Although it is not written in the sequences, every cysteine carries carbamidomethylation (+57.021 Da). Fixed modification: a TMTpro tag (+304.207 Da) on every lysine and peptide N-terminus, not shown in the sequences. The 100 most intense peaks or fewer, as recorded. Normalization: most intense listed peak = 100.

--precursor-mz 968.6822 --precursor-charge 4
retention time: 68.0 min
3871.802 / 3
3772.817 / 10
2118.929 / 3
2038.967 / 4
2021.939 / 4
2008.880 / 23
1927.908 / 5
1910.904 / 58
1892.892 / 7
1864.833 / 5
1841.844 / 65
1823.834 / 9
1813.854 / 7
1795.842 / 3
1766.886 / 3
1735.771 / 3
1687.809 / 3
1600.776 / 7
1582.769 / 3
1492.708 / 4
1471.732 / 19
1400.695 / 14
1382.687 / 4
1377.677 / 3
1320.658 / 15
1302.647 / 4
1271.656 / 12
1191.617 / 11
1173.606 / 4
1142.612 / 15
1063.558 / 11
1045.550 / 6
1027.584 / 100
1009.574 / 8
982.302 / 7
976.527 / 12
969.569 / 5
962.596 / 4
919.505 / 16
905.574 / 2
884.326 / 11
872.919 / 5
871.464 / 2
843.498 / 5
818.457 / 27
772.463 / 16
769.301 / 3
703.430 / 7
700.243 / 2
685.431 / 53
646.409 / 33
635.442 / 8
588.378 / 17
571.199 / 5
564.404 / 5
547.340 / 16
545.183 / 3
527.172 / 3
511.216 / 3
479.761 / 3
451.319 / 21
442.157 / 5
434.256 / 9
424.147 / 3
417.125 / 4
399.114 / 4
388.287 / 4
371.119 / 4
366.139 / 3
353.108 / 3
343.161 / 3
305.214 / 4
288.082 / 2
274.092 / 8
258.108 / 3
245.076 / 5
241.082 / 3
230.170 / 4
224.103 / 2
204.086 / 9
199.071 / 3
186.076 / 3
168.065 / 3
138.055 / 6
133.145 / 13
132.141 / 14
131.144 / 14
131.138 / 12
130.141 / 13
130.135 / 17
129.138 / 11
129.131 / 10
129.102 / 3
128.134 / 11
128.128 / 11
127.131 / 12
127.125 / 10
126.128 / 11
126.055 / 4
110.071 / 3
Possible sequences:
1) ELVGDTGSQEGDNEQPS[+79.9663]GSEAEEDPSASPHK 0.80
2) ELVGDTGSQEGDNEQPSGS[+79.9663]EAEEDPSASPHK 0.10
Protein: Small integral membrane protein 13 (Smim13, D3ZR35)
Organism: Rattus norvegicus
Precursor neutral mass: 3870.700 Da
Peak annotations (top candidate):
- immonium H, 110.071
- reporter ion, 126.128
- reporter ion, 127.125
- reporter ion, 127.131
- reporter ion, 128.128
- reporter ion, 128.134
- reporter ion, 129.131
- reporter ion, 129.138
- reporter ion, 130.135
- reporter ion, 130.141
- reporter ion, 131.138
- reporter ion, 131.144
- reporter ion, 132.141
- reporter ion, 133.145
- internal ED, 245.076
- internal QE, 258.108
- cleaved tag, 305.214
- internal PSAS, 343.161
- b1, 434.256
- y1, 451.319
- b2, 547.340
- y2, 588.378
- b3, 646.409
- y3, 685.431
- b4, 703.430
- y4, 772.463
- b5, 818.457
- y5, 843.498
- y14^2, 872.919
- b6, 919.505
- b7, 976.527
- y7-H2O, 1009.574
- y7, 1027.584
- b8-H2O, 1045.550
- b8, 1063.558
- y8, 1142.612
- b9-H2O, 1173.606
- b9, 1191.617
- y9, 1271.656
- b10-H2O, 1302.647
- b10, 1320.658
- b11, 1377.677
- y10-H2O, 1382.687
- y10, 1400.695
- y11, 1471.732
- b12, 1492.708
- y12-H2O, 1582.769
- y12, 1600.776
- y13, 1687.809
- y15-H3PO4, 1813.854
- y16-H3PO4, 1910.904
- y16, 2008.880
- y17-H3PO4, 2038.967
- y17-H2O, 2118.929

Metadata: Taxonomy: Rattus norvegicus. The sample: material: hippocampus; time: young adult (8 weeks old at start); extract: phosphopeptide enrichment; tmt mix: ethanol gavage and water gavage rats; fraction: 3. Proteolysis was carried out with trypsin. Measurements were performed with Q Exactive HF as the instrument.